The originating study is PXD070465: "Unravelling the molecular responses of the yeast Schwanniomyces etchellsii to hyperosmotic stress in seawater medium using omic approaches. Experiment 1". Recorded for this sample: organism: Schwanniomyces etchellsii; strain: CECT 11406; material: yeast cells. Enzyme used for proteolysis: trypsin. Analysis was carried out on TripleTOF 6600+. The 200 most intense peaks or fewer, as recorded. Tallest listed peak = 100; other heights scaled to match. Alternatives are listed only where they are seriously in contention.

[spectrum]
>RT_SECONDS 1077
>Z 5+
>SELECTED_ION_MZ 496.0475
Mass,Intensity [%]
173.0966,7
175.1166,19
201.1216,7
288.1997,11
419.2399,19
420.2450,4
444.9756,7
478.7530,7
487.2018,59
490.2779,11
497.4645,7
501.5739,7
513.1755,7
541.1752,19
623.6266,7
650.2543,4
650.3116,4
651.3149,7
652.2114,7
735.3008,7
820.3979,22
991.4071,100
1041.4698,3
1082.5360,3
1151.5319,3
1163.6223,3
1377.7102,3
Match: QDEILTHPVFNTHHSETAMLR
How sure: strong
Chemical formula: C107H166N32O34S; Error: +1.9 ppm; Explained intensity: 24%; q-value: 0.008; Observed mass: 2475.201 Da
Ion assignments: 175.1166 [y1] | 288.1997 [y2] | 419.2399 [y3] | 420.2450 [y3 isotope] | 490.2779 [y4] | 820.3979 [y14++] | 1151.5319 [b20++]